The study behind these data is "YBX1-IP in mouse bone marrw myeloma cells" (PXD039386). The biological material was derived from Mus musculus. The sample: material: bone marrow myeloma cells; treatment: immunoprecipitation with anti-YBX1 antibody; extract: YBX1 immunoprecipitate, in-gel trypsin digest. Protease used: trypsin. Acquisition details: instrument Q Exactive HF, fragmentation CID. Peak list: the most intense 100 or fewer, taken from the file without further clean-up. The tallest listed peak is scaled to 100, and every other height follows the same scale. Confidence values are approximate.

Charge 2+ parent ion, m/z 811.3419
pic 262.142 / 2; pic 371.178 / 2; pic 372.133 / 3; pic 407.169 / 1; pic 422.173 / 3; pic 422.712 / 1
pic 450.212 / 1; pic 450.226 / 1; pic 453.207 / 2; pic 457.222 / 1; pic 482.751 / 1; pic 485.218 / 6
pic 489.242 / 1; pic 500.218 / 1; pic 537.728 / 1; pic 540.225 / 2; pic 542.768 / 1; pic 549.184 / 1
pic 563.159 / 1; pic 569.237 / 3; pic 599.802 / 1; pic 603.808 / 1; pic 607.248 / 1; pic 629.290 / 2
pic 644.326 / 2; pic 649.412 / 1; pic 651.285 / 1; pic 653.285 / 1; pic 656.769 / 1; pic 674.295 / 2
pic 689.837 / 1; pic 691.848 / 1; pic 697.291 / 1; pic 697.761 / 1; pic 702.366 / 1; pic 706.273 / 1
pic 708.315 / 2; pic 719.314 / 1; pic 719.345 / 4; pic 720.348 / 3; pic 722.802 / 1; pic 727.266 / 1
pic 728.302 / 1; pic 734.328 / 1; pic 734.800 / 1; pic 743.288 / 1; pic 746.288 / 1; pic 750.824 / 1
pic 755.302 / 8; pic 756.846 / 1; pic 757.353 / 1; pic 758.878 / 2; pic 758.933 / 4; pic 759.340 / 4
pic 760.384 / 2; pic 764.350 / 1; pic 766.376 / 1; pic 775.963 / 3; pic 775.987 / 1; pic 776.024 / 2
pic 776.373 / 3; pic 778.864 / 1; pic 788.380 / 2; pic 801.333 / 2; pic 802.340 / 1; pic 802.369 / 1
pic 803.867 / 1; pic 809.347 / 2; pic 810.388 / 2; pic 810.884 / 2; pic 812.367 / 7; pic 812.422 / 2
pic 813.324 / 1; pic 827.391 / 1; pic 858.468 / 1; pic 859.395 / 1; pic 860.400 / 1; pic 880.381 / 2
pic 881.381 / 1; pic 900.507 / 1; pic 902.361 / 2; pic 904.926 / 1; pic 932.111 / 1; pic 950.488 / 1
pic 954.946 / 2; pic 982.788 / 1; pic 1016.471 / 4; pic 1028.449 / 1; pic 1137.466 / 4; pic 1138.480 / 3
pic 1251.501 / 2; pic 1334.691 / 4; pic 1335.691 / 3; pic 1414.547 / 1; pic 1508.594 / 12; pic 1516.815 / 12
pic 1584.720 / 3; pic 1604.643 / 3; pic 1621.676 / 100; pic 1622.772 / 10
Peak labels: y2 at 262.142 | y3 at 422.173 | y5 at 607.248 | y7 at 809.347 | y8 at 880.381 | y10 at 1137.466 | y10 2+ at 569.237 | y11 at 1251.501 | y12 2+ at 706.273 | y13 at 1508.594 | b3 at 371.178 | b4 at 485.218 | b7 at 813.324 | y12-NH3 2+ at 697.761 | y13-NH3 2+ at 746.288 | a4 at 457.222 | precursor at 1621.676 | y8 isotope at 881.381
Ranking:
- LPC[+57.0215]NPC[+57.0215]ATTNAC[+57.0215]DK	99%
Explained intensity: 47%
Observed mass: 1620.669 Da
Order taken from the database: P5-C6, N10-A11, D13-K14